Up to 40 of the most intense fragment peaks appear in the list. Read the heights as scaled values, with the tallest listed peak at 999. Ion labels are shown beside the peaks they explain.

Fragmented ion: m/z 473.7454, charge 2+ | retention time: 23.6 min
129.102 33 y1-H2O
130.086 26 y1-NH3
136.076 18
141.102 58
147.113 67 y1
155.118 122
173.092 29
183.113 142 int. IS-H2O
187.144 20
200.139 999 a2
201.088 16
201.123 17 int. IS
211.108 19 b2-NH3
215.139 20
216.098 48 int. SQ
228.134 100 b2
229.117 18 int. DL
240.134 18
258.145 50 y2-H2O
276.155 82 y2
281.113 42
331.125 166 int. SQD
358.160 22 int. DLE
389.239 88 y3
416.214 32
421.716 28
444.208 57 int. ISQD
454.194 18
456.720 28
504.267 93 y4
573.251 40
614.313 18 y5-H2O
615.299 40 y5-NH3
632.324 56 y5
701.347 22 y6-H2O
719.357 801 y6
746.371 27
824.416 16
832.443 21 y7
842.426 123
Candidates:
1. NISQDLEK - almost certain
Calculated mass: 945.4767 Da; Explained intensity: 82%; Residues the ladder does not order: none

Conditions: Recorded for this sample: run type: standard. The technique used to fragment the peptides was HCD. Source: synthetic peptides.